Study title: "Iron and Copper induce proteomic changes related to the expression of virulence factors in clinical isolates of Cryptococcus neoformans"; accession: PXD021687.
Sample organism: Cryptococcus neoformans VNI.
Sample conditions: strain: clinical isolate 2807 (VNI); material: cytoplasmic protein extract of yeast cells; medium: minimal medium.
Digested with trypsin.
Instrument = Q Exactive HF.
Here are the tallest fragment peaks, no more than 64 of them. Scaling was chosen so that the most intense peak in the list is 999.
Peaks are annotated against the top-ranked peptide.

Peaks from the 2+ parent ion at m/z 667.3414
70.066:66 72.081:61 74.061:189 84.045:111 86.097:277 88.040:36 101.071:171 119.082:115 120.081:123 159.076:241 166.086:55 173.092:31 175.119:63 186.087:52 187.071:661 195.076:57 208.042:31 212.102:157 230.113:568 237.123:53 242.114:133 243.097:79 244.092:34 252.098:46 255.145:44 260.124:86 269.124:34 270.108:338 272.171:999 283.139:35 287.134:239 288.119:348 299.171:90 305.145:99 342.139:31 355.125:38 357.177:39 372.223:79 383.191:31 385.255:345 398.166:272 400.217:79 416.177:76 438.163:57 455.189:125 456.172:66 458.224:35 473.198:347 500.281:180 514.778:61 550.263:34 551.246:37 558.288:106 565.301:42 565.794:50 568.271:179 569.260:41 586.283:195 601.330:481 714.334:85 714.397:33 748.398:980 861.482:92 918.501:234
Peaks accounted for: 175.119 [y1 +R], 272.171 [y2 +P], 385.255 [y3 +I], 500.281 [y4 +D], 601.330 [y5 +T], 748.398 [y6 +F], 861.482 [y7 +I], 918.501 [y8 +G], 187.071 [b2 +DA], 288.119 [b3 +T], 416.177 [b4 +Q], 473.198 [b5 +G], 586.283 [b6 +I], 255.145 [y2-NH3], 514.778 [y9-H2O++], 565.301 [y10-H2O++], 565.794 [y10-NH3++], 270.108 [b3-H2O], 398.166 [b4-H2O], 455.189 [b5-H2O], 456.172 [b5-NH3], 568.271 [b6-H2O], 569.260 [b6-NH3], 88.040 [a1], 159.076 [a2], 260.124 [a3], 558.288 [a6], 173.092 [int. AT], 186.087 [int. QG], 212.102 [int. TQ-H2O], 230.113 [int. TQ], 269.124 [int. TQG-H2O], 287.134 [int. TQG], 299.171 [int. QGI], 400.217 [int. TQGI], 70.066 [Imm-P], 74.061 [Imm-T], 84.045 [Imm-Q-NH3], 86.097 [Imm-L/I], 101.071 [Imm-Q], 120.081 [Imm-F]
Match: DATQGIFTDIPR
Match confidence: 0.99
Close rivals: nothing close
Mass error: +0.7 ppm
Matched intensity: 87%
Cleavages seen: 10 of 11
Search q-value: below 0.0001
Taxon: Cryptococcus neoformans
Precursor neutral mass: 1332.668 Da
Stretches of unproven order: D1-A2